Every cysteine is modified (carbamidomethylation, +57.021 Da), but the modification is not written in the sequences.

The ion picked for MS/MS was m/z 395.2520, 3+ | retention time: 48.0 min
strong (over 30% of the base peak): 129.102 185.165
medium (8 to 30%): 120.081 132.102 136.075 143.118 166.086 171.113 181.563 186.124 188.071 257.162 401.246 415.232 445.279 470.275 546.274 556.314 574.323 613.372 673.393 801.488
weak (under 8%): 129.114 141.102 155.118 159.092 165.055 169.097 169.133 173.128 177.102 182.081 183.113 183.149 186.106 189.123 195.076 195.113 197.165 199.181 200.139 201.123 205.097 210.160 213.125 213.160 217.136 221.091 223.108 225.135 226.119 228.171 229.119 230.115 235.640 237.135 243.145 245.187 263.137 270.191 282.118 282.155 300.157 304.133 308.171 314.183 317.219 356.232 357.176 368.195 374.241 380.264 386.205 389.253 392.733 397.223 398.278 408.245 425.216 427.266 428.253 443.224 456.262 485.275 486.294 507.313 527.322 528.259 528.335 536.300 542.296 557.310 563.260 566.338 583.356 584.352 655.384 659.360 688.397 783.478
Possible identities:
* LVAVKVEAGKGL: 0.99
PTMs: none; Calculated monoisotopic mass: 1182.7336 Da; Precursor error: +0.5 ppm; Share of listed intensity explained: 34%; Backbone bonds with an ion: 9 of 11; Protein: Isoform Short of Active breakpoint cluster region-related protein (ABR, Q12979-2); Position in protein: 41-52; Species: Homo sapiens; Neutral mass: 1182.734 Da; Residues whose order the peaks leave open: L1-V2, A3-V4
Marked peaks: y(1) (132.102) | y(2) (189.123) | y(3) (317.219) | y(4) (374.241) | y(5) (445.279) | y(6) (574.323) | y(7) (673.393) | y(8) (801.488) | y(8)^2 (401.246) | y(10)^2 (486.294) | b(2) (213.160) | y(2)-H2O (171.113) | y(4)-H2O (356.232) | y(5)-NH3 (428.253) | y(6)-H2O (556.314) | y(7)-H2O (655.384) | y(8)-H2O (783.478) | y(8)-NH3^2 (392.733) | y(11)-NH3^2 (527.322) | a(2) (185.165) | p-H2O^3 (389.253) | int GKG (243.145) | int AGK (257.162) | int VEA (300.157) | int AGKG (314.183) | int VEAG (357.176) | int EAGK (386.205) | int VAVK (398.278)

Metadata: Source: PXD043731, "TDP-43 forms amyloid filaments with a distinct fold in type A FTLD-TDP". Taxon: Homo sapiens. The proteins underwent chymotrypsin digestion. Acquired on Orbitrap Eclipse with HCD.